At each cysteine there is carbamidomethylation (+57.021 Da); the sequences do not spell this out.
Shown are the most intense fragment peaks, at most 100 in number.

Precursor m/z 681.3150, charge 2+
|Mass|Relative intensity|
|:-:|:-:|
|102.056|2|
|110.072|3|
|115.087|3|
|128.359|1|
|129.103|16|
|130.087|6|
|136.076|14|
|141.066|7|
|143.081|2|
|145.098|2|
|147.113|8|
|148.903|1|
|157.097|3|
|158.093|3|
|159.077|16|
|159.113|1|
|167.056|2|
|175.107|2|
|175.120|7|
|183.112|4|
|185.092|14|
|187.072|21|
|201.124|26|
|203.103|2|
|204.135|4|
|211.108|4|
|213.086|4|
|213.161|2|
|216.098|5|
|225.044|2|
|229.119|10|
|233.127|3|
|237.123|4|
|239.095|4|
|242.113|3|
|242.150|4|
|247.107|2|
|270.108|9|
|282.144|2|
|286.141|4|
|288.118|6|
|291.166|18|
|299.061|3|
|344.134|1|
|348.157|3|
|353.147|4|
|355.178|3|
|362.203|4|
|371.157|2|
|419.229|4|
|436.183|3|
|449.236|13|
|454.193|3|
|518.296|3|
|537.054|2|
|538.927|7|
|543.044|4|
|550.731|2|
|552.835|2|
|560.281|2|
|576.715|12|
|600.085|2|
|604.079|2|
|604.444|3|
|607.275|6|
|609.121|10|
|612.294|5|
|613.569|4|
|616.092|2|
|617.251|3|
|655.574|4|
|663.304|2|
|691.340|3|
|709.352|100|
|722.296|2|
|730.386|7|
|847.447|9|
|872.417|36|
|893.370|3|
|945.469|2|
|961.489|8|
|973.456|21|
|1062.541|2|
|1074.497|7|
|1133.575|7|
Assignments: 147.113: y1 +K; 291.166: y3 +GS; 362.203: y4 +A; 449.236: y5 +S; 612.294: y6 +Y; 709.352: y7 +P; 355.178: y7(2+); 872.417: y8 +Y; 973.456: y9 +T; 1074.497: y10 +T; 187.072: b2 +GE; 288.118: b3 +T; 129.103: y1-H2O; 130.087: y1-NH3; 691.340: y7-H2O; 270.108: b3-H2O; 371.157: b4-H2O; 159.077: a2; 175.107: int TT-CO; 185.092: int TT-H2O; 203.103: int TT; 216.098: int SAG; 348.157: int PYS; 102.056: Imm-E; 136.076: Imm-Y
Sequence: GETTTYPYSAGSK
Estimated confidence: 99%
Runners-up: none close
Mods: none | Elemental formula: C59H88N14O23 | Mass error: +0.6 ppm | Bonds covered: 10 of 12 | Source protein: Glucose-6-phosphate 1-dehydrogenase (Tb10.70.5200, Q38BZ6) | Location: 516-528 | Protein's organism: Trypanosoma brucei

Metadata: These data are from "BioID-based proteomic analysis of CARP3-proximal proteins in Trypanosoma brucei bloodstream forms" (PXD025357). Organism: Trypanosoma brucei. Sample details: material: cells; time: bloodstream form. Proteolysis was carried out with trypsin. The peptides were measured on Q Exactive. Fragments with a clear isotope pattern were recalculated as singly charged ions.